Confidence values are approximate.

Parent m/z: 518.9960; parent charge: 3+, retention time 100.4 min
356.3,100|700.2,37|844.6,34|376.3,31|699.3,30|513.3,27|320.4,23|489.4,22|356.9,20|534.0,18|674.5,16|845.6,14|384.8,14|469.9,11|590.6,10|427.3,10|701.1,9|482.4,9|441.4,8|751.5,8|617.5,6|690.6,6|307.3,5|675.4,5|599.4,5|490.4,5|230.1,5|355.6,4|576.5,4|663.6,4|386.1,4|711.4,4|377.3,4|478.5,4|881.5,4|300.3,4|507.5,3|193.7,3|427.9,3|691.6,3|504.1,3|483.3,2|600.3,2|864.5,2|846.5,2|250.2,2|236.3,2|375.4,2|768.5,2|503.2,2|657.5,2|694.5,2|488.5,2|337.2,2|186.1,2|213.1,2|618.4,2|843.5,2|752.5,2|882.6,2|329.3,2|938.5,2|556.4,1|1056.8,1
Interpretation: (tmt)-RLPDGIGQLK(tmt) (99%)
Modifications: a TMT 6/10/11-plex tag on the N-terminus and a TMT 6/10/11-plex tag on K10 | Backbone bonds with an ion: 8 of 9 | Taxon: Homo sapiens | Measured neutral mass: 1553.966 Da
Ion assignments:
b4^2+	356.3
y6	844.6
y1	376.3
p-H2O^3+	513.3
y2	489.4
b8^2+	534.0
y4	674.5
y6 isotope	845.6
b5^2+	384.8
b7^2+	469.9
b9^2+	590.6
b2-NH3	482.4
b6^2+	441.4
b5-NH3	751.5
y3	617.5
y4 isotope	675.4
y3-H2O	599.4
y2 isotope	490.4
y9-H2O^2+	576.5
b4	711.4
y1 isotope	377.3
b6	881.5
b1^2+	193.7
b2-NH3 isotope	483.3
y3-H2O isotope	600.3
b6-NH3	864.5
b2^2+	250.2
b5	768.5
y3 isotope	618.4
b5-NH3 isotope	752.5
b6 isotope	882.6

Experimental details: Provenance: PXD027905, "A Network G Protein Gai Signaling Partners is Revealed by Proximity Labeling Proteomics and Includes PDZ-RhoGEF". Sample origin: Homo sapiens. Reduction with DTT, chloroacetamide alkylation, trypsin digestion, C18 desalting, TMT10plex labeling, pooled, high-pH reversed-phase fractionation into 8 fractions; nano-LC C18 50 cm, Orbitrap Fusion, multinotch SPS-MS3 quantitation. Digest: trypsin. MS instrument: Orbitrap Fusion | fragmentation: CID. Low-resolution MS/MS; allow 0.5 m/z on fragment masses.